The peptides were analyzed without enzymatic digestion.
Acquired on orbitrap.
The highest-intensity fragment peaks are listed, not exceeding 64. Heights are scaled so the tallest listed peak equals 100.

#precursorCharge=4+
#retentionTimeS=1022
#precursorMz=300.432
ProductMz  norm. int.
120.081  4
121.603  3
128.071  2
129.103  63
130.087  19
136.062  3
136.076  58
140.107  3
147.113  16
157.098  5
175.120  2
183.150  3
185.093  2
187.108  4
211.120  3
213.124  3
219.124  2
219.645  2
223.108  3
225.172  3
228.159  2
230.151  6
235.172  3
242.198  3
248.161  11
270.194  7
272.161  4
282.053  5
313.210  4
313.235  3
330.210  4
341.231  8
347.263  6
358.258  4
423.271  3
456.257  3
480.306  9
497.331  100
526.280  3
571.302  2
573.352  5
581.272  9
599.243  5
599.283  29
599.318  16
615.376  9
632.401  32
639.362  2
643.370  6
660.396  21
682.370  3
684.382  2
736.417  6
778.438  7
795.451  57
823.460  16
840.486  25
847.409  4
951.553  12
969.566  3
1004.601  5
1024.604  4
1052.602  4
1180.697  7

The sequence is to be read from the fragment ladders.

The neutral mass is 1197.699 Da for the 4+ precursor at m/z 300.432.

b ions in order from the N-terminus, measured from a proton (1.007):
b2 270.194: +269.187 = a gap that could be L/I + R
b3 341.231: +71.037 = A
b4 497.331: +156.100 = R
b5 660.396: +163.065 = Y
b6 823.460: +163.064 = Y
b7 951.553: +128.093 = K
b8 1052.602: +101.049 = T
What is left from the last b ion to MH+ less water: 128.09 = K

So far the sequence reads <269.187>ARYYKTK, with masses in place of the unread parts.

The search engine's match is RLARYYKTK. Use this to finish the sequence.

The gap of 269.187 is RL, calculated 269.185.
Its calculated mass is 1197.698 Da, and the precursor gives 1197.699.

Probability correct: 99%
Fragment annotation: y1-H2O (129.103), y1-NH3 (130.087), imm Y (136.076), y1 (147.113), y2-H2O (230.151), a2 (242.198), y2 (248.161), b2 (270.194), a3 (313.235), b3 (341.231), y7-H2O++ (456.257), b4-NH3 (480.306), b4 (497.331), a5 (632.401), b5-NH3 (643.370), b5 (660.396), b6 (823.460), b7 (951.553), y8-H2O (1024.604), b8 (1052.602)